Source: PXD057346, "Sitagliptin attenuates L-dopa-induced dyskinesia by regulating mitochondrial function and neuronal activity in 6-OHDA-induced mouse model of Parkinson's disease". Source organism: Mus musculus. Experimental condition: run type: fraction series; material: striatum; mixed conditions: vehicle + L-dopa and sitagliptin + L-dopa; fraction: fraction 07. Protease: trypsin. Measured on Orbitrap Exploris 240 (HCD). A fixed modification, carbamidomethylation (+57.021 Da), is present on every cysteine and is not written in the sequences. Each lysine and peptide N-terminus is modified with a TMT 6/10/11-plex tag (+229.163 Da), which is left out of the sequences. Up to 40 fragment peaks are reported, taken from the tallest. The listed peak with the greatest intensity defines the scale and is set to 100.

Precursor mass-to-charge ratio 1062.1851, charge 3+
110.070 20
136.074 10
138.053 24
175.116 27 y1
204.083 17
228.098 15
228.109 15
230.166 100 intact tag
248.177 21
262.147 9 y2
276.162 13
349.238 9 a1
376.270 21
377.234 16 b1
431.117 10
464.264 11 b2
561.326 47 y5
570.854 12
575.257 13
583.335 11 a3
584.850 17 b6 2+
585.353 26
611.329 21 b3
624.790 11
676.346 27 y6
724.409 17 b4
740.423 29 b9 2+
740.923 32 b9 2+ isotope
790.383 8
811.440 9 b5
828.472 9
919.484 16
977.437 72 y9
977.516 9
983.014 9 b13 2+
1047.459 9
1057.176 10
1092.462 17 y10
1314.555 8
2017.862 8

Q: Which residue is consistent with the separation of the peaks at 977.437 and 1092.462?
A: gap=115.025; residue=aspartate (D); residue mass=115.027

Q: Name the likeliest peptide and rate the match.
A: {"FSFLSKPVDENNQQDGEDDSLVSR": "99%"}

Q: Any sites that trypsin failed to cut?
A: The peptide contains none.

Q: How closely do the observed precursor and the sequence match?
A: The theoretical m/z is 1062.1981, which gives an error of -12.3 ppm.

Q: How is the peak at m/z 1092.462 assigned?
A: At m/z 1092.462: y10, corresponding to the last 10 residues (DGEDDSLVSR), charge 1+.

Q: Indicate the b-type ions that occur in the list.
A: b1, b2, b3, b4, b5, b6, b9 and b13.